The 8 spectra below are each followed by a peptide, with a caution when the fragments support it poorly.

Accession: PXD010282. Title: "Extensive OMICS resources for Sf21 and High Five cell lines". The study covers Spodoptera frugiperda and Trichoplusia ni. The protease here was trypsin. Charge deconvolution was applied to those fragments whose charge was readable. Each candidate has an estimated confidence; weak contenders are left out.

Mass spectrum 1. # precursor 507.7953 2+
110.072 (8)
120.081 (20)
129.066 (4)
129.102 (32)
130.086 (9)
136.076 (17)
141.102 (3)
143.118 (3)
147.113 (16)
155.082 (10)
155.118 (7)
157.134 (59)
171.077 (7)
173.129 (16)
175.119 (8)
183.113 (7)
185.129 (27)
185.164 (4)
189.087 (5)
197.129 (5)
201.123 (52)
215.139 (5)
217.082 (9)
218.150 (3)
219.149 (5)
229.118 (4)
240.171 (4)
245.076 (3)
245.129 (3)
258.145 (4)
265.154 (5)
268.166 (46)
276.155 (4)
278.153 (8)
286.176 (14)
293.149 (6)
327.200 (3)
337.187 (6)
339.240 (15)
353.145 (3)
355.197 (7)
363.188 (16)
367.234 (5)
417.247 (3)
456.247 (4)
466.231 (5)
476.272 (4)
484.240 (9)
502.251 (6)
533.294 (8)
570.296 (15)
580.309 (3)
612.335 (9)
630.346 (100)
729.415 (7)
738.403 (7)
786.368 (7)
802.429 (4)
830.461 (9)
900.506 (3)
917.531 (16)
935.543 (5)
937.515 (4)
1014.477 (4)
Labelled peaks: 147.11 -> y1 +K, 276.16 -> y2 +E, 363.19 -> y3 +S, 476.27 -> y4 +L, 533.29 -> y5 +G, 630.35 -> y6 +P, 729.42 -> y7 +V, 830.46 -> y8 +T, 185.13 -> b2 +AL, 286.18 -> b3 +T, 129.10 -> y1-H2O, 130.09 -> y1-NH3, 258.15 -> y2-H2O, 612.34 -> y6-H2O, 268.17 -> b3-H2O, 367.23 -> b4-H2O, 157.13 -> a2, 155.08 -> internal PG, 173.13 -> internal TV-CO, 183.11 -> internal TV-H2O, 189.09 -> internal SE-CO, 197.13 -> internal VP, 201.12 -> internal TV, 215.14 -> internal LT, 217.08 -> internal SE, 355.20 -> internal TVPG, 484.24 -> internal PGLSE
Match: ALTVPGLSEK
Probability correct: 0.99
Error: +0.3 ppm | Intensity explained: 68%

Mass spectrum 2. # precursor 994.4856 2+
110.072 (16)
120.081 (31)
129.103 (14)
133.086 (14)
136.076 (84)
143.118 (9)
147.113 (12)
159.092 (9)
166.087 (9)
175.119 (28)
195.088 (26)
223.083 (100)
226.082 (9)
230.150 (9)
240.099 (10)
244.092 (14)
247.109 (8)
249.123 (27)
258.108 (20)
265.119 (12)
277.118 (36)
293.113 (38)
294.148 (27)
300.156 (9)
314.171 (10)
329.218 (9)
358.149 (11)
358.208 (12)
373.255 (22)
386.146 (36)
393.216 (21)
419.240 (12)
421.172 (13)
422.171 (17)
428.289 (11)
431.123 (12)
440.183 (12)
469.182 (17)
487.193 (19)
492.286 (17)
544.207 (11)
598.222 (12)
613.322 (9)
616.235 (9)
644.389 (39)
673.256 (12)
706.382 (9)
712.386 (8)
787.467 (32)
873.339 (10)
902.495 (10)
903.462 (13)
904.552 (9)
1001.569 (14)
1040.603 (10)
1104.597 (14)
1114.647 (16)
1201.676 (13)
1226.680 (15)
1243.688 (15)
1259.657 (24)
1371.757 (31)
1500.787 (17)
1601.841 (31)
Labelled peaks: 147.11 -> y1 +K, 294.15 -> y2 +M(+15.99), 393.22 -> y3 +V, 492.29 -> y4 +V, 706.38 -> y6 +DV, 1104.60 -> y10, 277.12 -> b2 +EF, 440.18 -> b3 +Y, 129.10 -> y1-H2O, 230.15 -> y2-CH4SO, 329.22 -> y3-CH4SO, 428.29 -> y4-CH4SO, 1040.60 -> y10-CH4SO, 1226.68 -> y11-CH4SO, 422.17 -> b3-H2O, 249.12 -> a2, 300.16 -> internal GEI, 314.17 -> internal VDV, 421.17 -> internal YEQ, 120.08 -> F immonium, 136.08 -> Y immonium, 159.09 -> W immonium
Match: EFYEQWGEIVDVVVM(+15.99)K selected as M+1
Probability correct: 0.98
Intensity explained: 35%

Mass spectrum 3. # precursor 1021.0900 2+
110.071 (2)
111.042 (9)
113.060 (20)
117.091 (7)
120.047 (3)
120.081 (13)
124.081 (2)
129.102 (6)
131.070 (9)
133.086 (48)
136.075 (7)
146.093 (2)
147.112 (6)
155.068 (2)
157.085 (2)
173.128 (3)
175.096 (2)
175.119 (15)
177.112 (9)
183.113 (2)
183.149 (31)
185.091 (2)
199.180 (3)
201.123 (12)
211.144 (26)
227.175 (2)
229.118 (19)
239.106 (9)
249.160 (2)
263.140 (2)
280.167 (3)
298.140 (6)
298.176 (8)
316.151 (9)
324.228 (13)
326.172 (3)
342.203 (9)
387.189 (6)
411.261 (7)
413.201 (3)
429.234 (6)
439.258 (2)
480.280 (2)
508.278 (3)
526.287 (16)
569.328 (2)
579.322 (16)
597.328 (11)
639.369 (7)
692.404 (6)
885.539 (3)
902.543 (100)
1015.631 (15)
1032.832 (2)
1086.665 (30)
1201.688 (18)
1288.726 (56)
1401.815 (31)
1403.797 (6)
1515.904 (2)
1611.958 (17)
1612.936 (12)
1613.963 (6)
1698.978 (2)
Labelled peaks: 175.12 -> y1 +R, 579.32 -> y5, 692.40 -> y6 +L, 902.54 -> y8 +PI, 1015.63 -> y9 +I, 1086.67 -> y10 +A, 1201.69 -> y11 +D, 1288.73 -> y12 +S, 1401.82 -> y13 +L, 1611.96 -> y15 +PI, 1698.98 -> y16 +S, 229.12 -> b2 +ID, 342.20 -> b3 +L, 429.23 -> b4 +S, 526.29 -> b5 +P, 639.37 -> b6 +I, 508.28 -> b5-H2O, 201.12 -> a2, 183.15 -> internal PI-CO, 185.09 -> internal SP, 199.18 -> internal IL-CO, 211.14 -> internal PI, 227.18 -> internal IL, 280.17 -> internal LSP-H2O, 298.14 -> internal DLS-H2O, 298.18 -> internal LSP, 316.15 -> internal DLS, 324.23 -> internal PIL, 387.19 -> internal LSDA, 411.26 -> internal LSPI, 413.20 -> internal DLSP, 597.33 -> internal PILSDA, 120.08 -> F immonium
Match: IDLSPILSDAIPILGSFLR selected as M+1
Probability correct: 0.99
Intensity explained: 73%

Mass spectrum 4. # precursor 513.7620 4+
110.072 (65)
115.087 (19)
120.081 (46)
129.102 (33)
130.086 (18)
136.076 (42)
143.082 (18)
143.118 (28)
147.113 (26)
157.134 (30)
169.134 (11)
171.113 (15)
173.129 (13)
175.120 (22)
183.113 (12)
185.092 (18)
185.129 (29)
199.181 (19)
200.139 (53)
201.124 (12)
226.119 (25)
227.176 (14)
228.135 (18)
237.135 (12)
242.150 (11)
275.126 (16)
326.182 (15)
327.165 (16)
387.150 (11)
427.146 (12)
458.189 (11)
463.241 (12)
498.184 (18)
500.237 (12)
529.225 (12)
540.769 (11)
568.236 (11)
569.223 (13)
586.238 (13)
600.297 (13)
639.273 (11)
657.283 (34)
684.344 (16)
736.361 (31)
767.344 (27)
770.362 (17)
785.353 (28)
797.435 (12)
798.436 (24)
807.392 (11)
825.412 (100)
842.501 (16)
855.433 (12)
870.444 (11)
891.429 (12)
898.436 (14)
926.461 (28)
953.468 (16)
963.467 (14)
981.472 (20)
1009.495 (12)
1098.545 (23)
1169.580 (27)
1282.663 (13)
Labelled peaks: 326.18 -> y3 +HVA, 463.24 -> y4 +H, 600.30 -> y5 +H, 825.41 -> y7 +PQ, 926.46 -> y8 +T, 1098.55 -> y10 +AT, 1169.58 -> y11 +A, 1282.66 -> y12 +L, 586.24 -> b6, 657.28 -> b7 +A, 770.36 -> b8 +L, 171.11 -> y2-H2O, 1009.50 -> y9-H2O, 540.77 -> y10-H2O++, 953.47 -> y19-H2O++, 427.15 -> b4-NH3, 498.18 -> b5-NH3, 568.24 -> b6-H2O, 569.22 -> b6-NH3, 639.27 -> b7-H2O, 327.17 -> internal TPQ, 387.15 -> internal DEAA, 500.24 -> internal PQHH, 736.36 -> internal PQHHHV, 110.07 -> H immonium
Match: QDEAAAALLAATTPQHHHVA
Probability correct: 0.99
Error: +0.2 ppm | Intensity explained: 41%

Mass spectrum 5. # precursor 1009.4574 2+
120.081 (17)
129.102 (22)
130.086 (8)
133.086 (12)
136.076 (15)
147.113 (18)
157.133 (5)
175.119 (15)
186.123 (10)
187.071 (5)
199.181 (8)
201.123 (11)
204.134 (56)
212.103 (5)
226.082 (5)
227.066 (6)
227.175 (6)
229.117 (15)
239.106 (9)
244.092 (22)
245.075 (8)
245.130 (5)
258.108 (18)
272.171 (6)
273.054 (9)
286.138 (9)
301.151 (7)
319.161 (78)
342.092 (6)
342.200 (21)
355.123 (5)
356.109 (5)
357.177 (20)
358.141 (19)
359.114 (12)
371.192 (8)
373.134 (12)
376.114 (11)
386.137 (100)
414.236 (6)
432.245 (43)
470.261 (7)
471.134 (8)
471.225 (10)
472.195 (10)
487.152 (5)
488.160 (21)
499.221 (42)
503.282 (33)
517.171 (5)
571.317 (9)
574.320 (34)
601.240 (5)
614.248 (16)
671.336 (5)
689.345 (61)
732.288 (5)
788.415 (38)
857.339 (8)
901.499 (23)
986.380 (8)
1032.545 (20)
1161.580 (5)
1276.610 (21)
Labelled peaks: 147.11 -> y1 +K, 204.13 -> y2 +G, 319.16 -> y3 +D, 432.25 -> y4 +I, 503.28 -> y5 +A, 574.32 -> y6 +A, 689.35 -> y7 +D, 788.42 -> y8 +V, 901.50 -> y9 +L, 1032.55 -> y10 +M, 1161.58 -> y11 +E, 1276.61 -> y12 +D, 273.05 -> b2 +C(+39.99)E, 386.14 -> b3 +L, 499.22 -> b4 +L, 614.25 -> b5 +D, 857.34 -> b7 +QD, 986.38 -> b8 +E, 129.10 -> y1-H2O, 130.09 -> y1-NH3, 186.12 -> y2-H2O, 301.15 -> y3-H2O, 414.24 -> y4-H2O, 671.34 -> y7-H2O, 358.14 -> a3, 471.23 -> a4, 187.07 -> internal DA, 199.18 -> internal LL-CO, 201.12 -> internal LD-CO, 227.07 -> internal DE-H2O, 227.18 -> internal LL, 229.12 -> internal LD, 244.09 -> internal DQ, 245.08 -> internal DE, 245.13 -> internal ML, 258.11 -> internal DAA, 286.14 -> internal VDA, 342.20 -> internal LLD, 355.12 -> internal QDE-H2O, 357.18 -> internal LDQ, 371.19 -> internal DAAI, 373.13 -> internal QDE, 376.11 -> internal DEM, 470.26 -> internal LLDQ, 488.16 -> internal DQDE
Match: C(+39.99)ELLDQDEMLVDAAIDGK
Probability correct: 0.75

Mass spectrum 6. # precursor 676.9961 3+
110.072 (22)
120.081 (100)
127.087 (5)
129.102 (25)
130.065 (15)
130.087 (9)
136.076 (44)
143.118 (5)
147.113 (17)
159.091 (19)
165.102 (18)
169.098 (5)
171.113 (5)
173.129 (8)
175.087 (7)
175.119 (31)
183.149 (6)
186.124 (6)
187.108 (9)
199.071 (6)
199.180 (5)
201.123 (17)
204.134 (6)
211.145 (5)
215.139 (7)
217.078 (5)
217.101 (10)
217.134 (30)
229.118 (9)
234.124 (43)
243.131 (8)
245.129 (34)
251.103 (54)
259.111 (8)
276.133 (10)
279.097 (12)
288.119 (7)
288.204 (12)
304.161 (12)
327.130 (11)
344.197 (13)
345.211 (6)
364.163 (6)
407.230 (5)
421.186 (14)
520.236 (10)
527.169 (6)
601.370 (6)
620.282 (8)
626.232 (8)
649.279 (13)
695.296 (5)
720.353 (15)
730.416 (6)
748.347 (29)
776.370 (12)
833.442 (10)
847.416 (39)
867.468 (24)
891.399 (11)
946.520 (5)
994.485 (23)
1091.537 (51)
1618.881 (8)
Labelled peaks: 175.12 -> y1 +R, 304.16 -> y2 +E, 520.24 -> y4 +SE, 649.28 -> y5 +E, 748.35 -> y6 +V, 847.42 -> y7 +V, 994.49 -> y8 +F, 1091.54 -> y9 +P, 344.20 -> internal PFV, 120.08 -> F immonium
Match: DADFVKNFPFVVESEER selected as M+1
Probability correct: 0.99
Intensity explained: 32%

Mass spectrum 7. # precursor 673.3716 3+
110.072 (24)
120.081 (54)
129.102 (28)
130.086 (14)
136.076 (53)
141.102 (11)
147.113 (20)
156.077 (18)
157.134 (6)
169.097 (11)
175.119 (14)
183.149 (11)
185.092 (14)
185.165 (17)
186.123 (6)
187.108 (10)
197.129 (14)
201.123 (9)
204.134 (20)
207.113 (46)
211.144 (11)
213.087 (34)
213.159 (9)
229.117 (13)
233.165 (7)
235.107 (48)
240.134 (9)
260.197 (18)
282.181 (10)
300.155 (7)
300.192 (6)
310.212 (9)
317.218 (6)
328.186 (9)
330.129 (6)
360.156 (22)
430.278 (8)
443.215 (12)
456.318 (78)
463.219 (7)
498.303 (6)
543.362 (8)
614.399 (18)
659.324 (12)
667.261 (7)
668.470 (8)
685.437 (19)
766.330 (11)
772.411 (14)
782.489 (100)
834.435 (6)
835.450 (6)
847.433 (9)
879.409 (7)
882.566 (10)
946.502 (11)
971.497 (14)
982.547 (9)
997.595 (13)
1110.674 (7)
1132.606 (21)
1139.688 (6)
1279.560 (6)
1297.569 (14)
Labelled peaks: 175.12 -> y1 +R, 430.28 -> y4 +ALA, 543.36 -> y5 +L, 614.40 -> y6 +A, 685.44 -> y7 +A, 782.49 -> y8 +P, 1139.69 -> y11 +PLF, 667.26 -> b6, 766.33 -> b7 +V, 879.41 -> b8 +L, 240.13 -> internal PAA, 310.21 -> internal VLP, 110.07 -> H immonium, 120.08 -> F immonium
Match: NP(+15.99)C(+57.02)AAHVLPLFPAALALAR
Probability correct: 0.55
Next best: NPC(+57.02)AAH(+15.99)VLPLFPAALALAR 0.20
Localization is not certain.

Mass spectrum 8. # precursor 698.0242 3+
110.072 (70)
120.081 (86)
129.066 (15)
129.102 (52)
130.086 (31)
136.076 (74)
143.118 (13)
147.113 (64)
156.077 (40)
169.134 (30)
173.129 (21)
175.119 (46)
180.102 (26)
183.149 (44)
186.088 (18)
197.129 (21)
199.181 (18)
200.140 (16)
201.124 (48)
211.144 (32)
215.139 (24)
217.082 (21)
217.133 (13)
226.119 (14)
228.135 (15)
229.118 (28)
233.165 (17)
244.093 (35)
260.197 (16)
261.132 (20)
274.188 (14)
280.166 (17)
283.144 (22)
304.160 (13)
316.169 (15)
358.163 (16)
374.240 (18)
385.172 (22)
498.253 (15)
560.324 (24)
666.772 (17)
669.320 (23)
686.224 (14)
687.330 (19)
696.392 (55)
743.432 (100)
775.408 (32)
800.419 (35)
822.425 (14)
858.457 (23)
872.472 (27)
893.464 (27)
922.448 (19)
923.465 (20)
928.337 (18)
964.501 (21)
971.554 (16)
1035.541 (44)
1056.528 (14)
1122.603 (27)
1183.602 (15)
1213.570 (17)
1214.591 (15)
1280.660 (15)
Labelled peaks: 147.11 -> y1 +K, 260.20 -> y2 +I, 374.24 -> y3 +N, 560.32 -> y4 +W, 775.41 -> y6 +SQ, 922.45 -> y7 +M(+15.99), 1035.54 -> y8 +L, 687.33 -> b6, 800.42 -> b7 +L, 1056.53 -> b10 +AGQ, 129.10 -> y1-H2O, 130.09 -> y1-NH3, 226.12 -> b2-H2O, 669.32 -> b6-H2O
Match: KDENLSLAGQLM(+15.99)SQWNIK selected as M+1
Probability correct: 0.99
Intensity explained: 23%